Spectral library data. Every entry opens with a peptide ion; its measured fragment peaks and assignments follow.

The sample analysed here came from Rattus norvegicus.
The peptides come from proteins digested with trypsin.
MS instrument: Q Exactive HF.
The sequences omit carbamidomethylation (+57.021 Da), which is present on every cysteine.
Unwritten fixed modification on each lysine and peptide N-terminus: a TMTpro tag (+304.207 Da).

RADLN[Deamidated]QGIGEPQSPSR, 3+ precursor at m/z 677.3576
175.119 <5%> y1
226.119 <3%> PQ internal
342.177 <5%> y3-17
359.204 <4%> y3
446.236 <5%> y4
451.320 <6%>
630.354 <5%> b3-17
647.379 <17%> b3
654.321 <4%> y6-17
671.348 <45%> y6
715.355 <5%>
720.372 <5%> b11-17^2
857.410 <25%> y8
875.490 <37%> b5
970.495 <4%> y9
1003.549 <6%> b6
1027.517 <12%> y10
1043.544 <6%> b7-17
1060.570 <19%> b7
1138.551 <8%> y11-17
1145.660 <9%> a8
1155.575 <22%> y11
1173.656 <8%> b8
1199.573 <3%>
1204.599 <6%>
1230.677 <9%> b9
1270.603 <3%> y12
1331.724 <7%> a10
1359.719 <25%> b10
1383.686 <9%> y13
1567.812 <4%> b12-17
1584.830 <4%> b12
1851.895 <6%>
1855.912 <11%>
1869.917 <48%>
1873.931 <55%>
1897.916 <7%>
1901.929 <9%>
2013.044 <7%>
2030.057 <100%> precursor
Est. probability: 0.99

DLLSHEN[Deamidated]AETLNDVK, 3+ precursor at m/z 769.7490
110.071 <43%> imm. H
230.170 <6%>
305.214 <5%> whole tag
420.241 <12%> b1
451.320 <36%> y1
533.325 <12%> b2
550.388 <29%> y2
646.409 <27%> b3
665.415 <20%> y3
715.431 <16%> b4-18
733.442 <48%> b4
762.432 <5%> y4-17
779.458 <40%> y4
842.505 <12%> a5
852.490 <12%> b5-18
870.500 <22%> b5
892.542 <19%> y5
971.548 <7%> a6
993.590 <16%> y6
999.543 <30%> b6
1096.559 <6%> b7-18
1114.570 <100%> b7
1122.633 <6%> y7
1157.611 <6%> a8
1159.529 <5%>
1185.607 <48%> b8
1286.654 <11%> a9
1296.639 <6%> b9-18
1308.698 <5%> y9
1314.650 <53%> b9
1371.670 <8%>
1379.677 <6%>
1397.687 <57%> b10-18
1415.697 <22%> b10
1739.833 <5%> b13-18
1757.849 <11%> b13
2134.095 <5%>
2147.103 <5%>
2151.112 <7%>
2289.215 <5%>
Est. probability: 0.99

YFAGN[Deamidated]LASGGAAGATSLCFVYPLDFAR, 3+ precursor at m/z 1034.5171
175.119 <13%> y1
273.119 <12%> ASGG internal
344.156 <8%>
393.225 <35%> y3
468.278 <16%> b1
472.215 <8%>
508.252 <7%> y4
615.346 <20%> b2
686.383 <34%> b3
701.363 <8%> y6-17
718.388 <98%> y6
743.405 <25%> b4
858.432 <67%> b5
881.451 <100%> y7
943.521 <15%> a6
971.516 <98%> b6
980.520 <38%> y8
1024.543 <7%> b7-18
1042.553 <85%> b7
1111.575 <12%> b8-18
1127.587 <61%> y9
1129.585 <10%> b8
1168.596 <13%> b9-18
1186.607 <11%> b9
1225.617 <10%> b10-18
1243.628 <46%> b10
1287.619 <68%> y10
1296.655 <9%> b11-18
1314.666 <45%> b11
1385.703 <32%> b12
1400.704 <26%> y11
1442.724 <21%> b13
1487.735 <31%> y12
1513.763 <15%> b14
1588.783 <25%> y13
1614.809 <8%> b15
1659.819 <6%> y14
1716.842 <19%> y15
1787.879 <7%> y16
2067.260 <7%>
Est. probability: 0.99